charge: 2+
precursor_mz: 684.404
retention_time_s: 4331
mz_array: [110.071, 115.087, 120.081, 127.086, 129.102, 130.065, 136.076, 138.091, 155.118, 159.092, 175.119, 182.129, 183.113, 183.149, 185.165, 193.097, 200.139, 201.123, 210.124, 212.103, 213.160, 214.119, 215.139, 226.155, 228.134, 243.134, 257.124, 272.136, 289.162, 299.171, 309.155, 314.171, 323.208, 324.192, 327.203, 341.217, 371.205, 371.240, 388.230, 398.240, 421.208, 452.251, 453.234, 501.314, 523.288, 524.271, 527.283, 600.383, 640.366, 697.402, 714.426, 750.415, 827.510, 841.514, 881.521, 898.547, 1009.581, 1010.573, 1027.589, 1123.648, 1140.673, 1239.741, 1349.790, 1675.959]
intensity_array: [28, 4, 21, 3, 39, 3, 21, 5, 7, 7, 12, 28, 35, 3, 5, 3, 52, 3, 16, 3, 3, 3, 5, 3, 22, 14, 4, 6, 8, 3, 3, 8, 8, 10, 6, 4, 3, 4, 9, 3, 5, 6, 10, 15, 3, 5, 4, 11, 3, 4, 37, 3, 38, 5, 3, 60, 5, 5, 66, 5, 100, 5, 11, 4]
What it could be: {"QVLEALNVLVNR": "99%"}
Modifications: none
Monoisotopic mass: 1366.7932 Da
Taxon: Homo sapiens
Annotated peaks: 1140.673 y10; 1027.589 y9; 898.547 y8; 200.139 a2; 827.510 y7; 714.426 y6; 228.134 b2; 210.124 b2-H2O; 501.314 y4; 243.134 LE internal; 175.119 y1; 600.383 y5; 324.192 b3-NH3; 453.234 b4-NH3; 388.230 y3; 323.208 b3-H2O; 289.162 y2; 314.171 LEA internal; 272.136 y2-NH3; 327.203 LNV internal; 452.251 b4-H2O; 1009.581 y9-H2O; 215.139 LE-CO internal; 1239.741 y11; 524.271 b5-NH3; 185.165 VL-CO internal; 1123.648 y10-NH3; 341.217 b3; 697.402 y6-NH3; 398.240 ALNV internal; 523.288 b5-H2O; 214.119 NV internal; 371.205 y3-NH3; 213.160 VL internal; 299.171 ALN internal; 750.415 b7-H2O; 881.521 y8-NH3

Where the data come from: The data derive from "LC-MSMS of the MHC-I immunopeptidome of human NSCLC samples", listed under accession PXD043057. Origin (species): Homo sapiens. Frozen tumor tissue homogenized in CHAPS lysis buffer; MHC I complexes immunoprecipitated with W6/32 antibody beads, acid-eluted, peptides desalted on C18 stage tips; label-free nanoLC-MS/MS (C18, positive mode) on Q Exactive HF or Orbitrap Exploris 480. Conditions of this sample: material: lung tumor tissue; clinical group: non-small cell lung carcinoma; extract: MHC class I immunoprecipitation (W6/32), eluted peptides. Enzyme: none (no digestion step).